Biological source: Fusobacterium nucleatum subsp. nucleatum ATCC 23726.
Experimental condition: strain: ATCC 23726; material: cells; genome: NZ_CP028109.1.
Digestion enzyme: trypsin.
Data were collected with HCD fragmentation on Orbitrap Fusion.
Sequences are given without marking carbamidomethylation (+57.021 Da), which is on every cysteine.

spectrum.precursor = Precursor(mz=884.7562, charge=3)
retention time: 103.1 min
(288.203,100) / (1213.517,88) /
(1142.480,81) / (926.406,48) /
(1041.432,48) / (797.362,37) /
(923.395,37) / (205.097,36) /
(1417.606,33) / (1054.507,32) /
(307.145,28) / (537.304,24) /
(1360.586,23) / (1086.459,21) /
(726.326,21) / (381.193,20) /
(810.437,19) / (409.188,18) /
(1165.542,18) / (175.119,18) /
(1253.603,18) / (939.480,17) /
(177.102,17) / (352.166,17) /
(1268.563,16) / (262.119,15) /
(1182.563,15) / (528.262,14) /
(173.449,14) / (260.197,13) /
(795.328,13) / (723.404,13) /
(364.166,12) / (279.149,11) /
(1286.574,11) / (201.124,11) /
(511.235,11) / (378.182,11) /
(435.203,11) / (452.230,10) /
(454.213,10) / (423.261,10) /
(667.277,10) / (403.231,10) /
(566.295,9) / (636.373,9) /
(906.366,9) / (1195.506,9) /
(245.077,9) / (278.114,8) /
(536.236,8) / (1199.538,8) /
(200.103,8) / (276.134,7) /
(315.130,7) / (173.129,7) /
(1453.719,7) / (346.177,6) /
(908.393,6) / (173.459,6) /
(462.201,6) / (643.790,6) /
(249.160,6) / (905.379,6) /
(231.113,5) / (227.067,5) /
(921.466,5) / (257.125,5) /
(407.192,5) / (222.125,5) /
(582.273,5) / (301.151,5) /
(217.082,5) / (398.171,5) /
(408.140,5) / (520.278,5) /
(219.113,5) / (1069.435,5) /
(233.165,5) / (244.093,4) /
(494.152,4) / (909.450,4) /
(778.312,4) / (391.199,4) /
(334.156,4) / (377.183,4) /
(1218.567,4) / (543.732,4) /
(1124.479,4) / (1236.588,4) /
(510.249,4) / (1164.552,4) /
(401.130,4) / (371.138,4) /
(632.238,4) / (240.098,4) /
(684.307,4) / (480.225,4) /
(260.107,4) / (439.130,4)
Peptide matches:
#1 KYDEMQQYLSLAQDESSVNYLK	0.99
Mods: none | Elemental formula: C116H178N28O41S | Calculated mass: 2651.2425 Da | Mass error: +1.6 ppm | Backbone bonds with an ion: 18 of 21 | From protein: Tetratricopeptide repeat protein (HMPREF0397_1026, D5RCU1) | Residues: 489-510 | Organism: Fusobacterium nucleatum
Interpreted peaks:
  260.197 y2
  423.261 y3
  537.304 y4
  636.373 y5
  723.404 y6
  810.437 y7
  939.480 y8
  1054.507 y9
  1182.563 y10
  1253.603 y11
  1453.719 y13
  407.192 b3
  536.236 b4
  667.277 b5
  795.328 b6
  398.171 b6++
  923.395 b7
  462.201 b7++
  1086.459 b8
  543.732 b8++
  1199.538 b9
  1286.574 b10
  643.790 b10++
  520.278 y4-NH3
  921.466 y8-H2O
  1164.552 y10-H2O
  1165.542 y10-NH3
  260.107 b4-NH3++
  778.312 b6-NH3
  905.379 b7-H2O
  906.366 b7-NH3
  1069.435 b8-NH3
  1268.563 b10-H2O
  301.151 SVN internal
  315.130 AQD internal
  377.183 VNY internal
  391.199 NYL internal
  408.140 YDE internal
Apparently also in the isolation window: FGFGFATDEACYDIR, charge 2, m/z 884.89; its peaks: y1 175.119, b2 205.097, y2 288.203, b3 352.166, y3 403.231, b4 409.188, y4 566.295, y5 726.326, y6 797.362, y7 926.406, y8 1041.432, y9 1142.480, y10 1213.517, y11 1360.586, y12 1417.606